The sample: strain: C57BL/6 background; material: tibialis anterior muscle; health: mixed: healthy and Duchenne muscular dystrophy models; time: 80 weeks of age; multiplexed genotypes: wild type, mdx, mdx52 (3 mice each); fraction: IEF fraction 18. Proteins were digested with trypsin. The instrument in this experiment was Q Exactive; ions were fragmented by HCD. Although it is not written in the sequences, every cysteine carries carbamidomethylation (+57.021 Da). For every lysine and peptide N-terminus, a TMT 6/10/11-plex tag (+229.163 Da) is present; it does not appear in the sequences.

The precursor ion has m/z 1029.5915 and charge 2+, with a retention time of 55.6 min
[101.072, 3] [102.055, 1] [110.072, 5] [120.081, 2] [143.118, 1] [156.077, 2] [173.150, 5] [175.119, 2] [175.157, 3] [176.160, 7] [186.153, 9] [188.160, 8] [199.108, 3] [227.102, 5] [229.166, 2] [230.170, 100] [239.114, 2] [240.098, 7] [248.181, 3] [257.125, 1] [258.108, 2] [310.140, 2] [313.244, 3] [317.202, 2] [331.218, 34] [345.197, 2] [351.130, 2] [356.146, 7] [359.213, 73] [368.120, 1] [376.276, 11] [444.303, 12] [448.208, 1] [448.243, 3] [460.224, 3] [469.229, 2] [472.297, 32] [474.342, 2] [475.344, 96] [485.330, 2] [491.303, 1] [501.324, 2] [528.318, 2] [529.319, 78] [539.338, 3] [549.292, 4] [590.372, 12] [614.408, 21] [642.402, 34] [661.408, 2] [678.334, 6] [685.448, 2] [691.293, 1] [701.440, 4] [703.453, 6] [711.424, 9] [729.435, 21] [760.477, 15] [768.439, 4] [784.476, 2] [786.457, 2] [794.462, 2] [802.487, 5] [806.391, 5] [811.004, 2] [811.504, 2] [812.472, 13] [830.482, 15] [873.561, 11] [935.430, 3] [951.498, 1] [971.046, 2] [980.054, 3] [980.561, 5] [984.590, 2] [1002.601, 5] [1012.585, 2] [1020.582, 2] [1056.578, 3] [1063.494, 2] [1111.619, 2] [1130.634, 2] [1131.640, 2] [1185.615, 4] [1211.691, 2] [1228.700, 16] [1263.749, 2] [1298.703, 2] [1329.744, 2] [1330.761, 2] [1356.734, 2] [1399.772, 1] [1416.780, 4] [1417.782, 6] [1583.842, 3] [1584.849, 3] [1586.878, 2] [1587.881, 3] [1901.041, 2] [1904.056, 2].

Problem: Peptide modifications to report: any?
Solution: None to report.

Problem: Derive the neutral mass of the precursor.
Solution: M = (m/z − 1.00728) × 2 = 2057.168 Da.

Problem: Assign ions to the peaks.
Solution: 475.34 y2 +KV; 590.37 y3 +D; 703.45 y4 +L; 760.48 y5 +G; 873.56 y6 +L; 1002.60 y7 +E; 1131.64 y8 +E; 1228.70 y9 +P; 1329.74 y10 +T; 1416.78 y11 +S; 1586.88 y13 +GI; 359.21 b1 +E; 472.30 b2 +L; 529.32 b3 +G; 642.40 b4 +I; 729.44 b5 +S; 830.48 b6 +T; 1056.58 b8 +PE; 1185.62 b9 +E; 1298.70 b10 +L; 1583.84 b13 +GLD; 971.05 b14++ +K; 685.45 y4-H2O; 984.59 y7-H2O; 711.42 b5-H2O; 812.47 b6-H2O; 331.22 a1; 444.30 a2; 501.32 a3; 614.41 a4; 701.44 a5; 802.49 a6; 1020.58 precursor-H2O++; 199.11 int(TP); 227.10 int(PE); 356.15 int(PEE); 469.23 int(PEEL); 102.06 E immonium; 230.17 cleaved tag; 1417.78 y11 isotope; 1584.85 b13 isotope; 1587.88 y13 isotope

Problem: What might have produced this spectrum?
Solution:
1) ELGISTPEELGLDKV (confidence 99%)

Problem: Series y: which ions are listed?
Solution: y2, y3, y4, y5, y6, y7, y8, y9, y10, y11 and y13.